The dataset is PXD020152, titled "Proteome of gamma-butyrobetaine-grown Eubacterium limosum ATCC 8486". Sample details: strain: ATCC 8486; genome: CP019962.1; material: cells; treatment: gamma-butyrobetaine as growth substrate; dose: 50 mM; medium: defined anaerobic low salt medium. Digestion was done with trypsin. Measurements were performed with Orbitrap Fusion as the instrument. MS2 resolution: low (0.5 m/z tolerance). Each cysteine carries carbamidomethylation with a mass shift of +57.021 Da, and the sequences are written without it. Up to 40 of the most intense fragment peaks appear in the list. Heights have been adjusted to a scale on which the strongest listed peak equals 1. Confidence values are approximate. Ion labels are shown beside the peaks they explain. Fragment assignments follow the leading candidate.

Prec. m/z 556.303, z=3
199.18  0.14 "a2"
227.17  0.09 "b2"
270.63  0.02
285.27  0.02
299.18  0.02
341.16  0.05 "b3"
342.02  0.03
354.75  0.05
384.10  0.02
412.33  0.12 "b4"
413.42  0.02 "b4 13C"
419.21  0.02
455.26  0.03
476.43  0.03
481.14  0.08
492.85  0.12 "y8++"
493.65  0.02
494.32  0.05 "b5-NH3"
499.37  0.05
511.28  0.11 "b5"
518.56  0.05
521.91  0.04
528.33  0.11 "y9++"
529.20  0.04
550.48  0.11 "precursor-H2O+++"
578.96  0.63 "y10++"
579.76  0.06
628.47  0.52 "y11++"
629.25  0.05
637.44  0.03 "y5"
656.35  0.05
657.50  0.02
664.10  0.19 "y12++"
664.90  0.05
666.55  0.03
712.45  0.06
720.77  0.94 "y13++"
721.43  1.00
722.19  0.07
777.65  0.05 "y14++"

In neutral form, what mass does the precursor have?
With 1.00728 as the proton mass, (m/z − 1.00728) × 3 = 1665.887 Da.

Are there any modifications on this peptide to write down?
The answer is no.

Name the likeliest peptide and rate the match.
LLNAVTAFEAPHLDR
Conf.: 99%

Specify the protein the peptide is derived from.
Phosphate butyryltransferase (B2M23_11875, A0AAC9QV64), residues 123 to 137 (other genes whose proteins hold it: 2).